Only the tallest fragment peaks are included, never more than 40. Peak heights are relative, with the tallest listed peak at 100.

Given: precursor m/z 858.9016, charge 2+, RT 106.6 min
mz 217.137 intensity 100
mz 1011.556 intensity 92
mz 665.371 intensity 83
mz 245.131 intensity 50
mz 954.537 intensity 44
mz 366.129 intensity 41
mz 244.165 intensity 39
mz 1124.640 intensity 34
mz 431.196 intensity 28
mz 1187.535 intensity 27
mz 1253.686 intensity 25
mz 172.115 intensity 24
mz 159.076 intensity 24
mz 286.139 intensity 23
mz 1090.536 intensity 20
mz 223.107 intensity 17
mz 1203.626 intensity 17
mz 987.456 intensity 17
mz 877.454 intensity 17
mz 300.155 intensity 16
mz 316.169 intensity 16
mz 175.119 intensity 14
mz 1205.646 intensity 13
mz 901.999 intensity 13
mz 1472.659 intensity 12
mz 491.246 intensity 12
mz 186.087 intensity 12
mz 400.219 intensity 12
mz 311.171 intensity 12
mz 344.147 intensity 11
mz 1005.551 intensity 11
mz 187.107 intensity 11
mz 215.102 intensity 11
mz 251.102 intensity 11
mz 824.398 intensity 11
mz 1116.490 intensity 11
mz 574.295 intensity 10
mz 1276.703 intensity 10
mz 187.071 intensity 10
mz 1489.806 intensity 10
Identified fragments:
mz,ion
244.165,y2 +PK
824.398,y7
987.456,y8 +Y
1116.490,y9 +E
1187.535,y10 +A
1472.659,y13 +ADV
245.131,b2 +MI
316.169,b3 +A
431.196,b4 +D
217.137,a2
286.139,ADV internal
300.155,IAD internal
311.171,NVP internal
Possible sequences:
  MIADVAEYCYTNVPK | 99%
Cleavages seen: 8 of 14; From protein: Methylmalonyl-CoA mutase (SPO0368, Q5LXF8); Protein's organism: Ruegeria pomeroyi; Stretches of unproven order: M1-I2, C9-V13, P14-K15

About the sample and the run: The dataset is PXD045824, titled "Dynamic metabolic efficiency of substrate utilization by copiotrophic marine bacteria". Species listed for the study: Alteromonas macleodii and Ruegeria pomeroyi DSS-3. The sample: strain: DSS-3; material: cells; medium: acetate. Digestion was done with trypsin. Acquired on Orbitrap Fusion.